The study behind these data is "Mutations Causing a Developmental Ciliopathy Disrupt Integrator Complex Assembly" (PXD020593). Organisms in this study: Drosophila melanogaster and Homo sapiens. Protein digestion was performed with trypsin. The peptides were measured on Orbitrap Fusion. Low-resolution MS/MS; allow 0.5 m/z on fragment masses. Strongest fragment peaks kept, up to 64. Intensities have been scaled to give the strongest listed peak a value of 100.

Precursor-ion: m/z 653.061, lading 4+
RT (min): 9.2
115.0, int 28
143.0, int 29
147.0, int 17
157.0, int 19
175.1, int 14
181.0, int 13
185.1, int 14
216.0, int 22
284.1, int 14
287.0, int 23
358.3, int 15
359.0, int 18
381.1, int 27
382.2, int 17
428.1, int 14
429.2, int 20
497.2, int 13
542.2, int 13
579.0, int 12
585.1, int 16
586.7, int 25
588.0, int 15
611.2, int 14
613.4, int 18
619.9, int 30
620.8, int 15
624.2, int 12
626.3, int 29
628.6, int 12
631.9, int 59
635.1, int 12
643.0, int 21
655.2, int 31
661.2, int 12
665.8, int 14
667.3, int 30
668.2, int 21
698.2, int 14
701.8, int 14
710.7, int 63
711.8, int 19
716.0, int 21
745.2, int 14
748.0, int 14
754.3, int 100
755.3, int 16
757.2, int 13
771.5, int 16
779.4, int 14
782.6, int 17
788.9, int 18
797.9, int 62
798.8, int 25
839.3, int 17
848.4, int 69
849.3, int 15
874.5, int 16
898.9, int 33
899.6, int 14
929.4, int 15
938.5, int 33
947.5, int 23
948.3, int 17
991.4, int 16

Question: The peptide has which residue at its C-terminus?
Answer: Lysine, symbol K.

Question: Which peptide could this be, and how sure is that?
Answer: AASQALSSPTTSSSSSSNTTTHHPHK
Probability correct: 99%

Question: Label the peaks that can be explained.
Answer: 115.0 (a2); 143.0 (b2); 147.0 (y1); 284.1 (y2); 381.1 (y3); 429.2 (b5); 542.2 (b6); 611.2 (b7-H2O); 631.9 (y18+++); 655.2 (y5); 667.3 (y12++); 698.2 (b8-H2O); 710.7 (y13++); 754.3 (y14++); 797.9 (y15++); 848.4 (y16++); 898.9 (y17++); 938.5 (y18-H2O++); 947.5 (y18++); 991.4 (y19++)

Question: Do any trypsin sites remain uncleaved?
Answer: None present.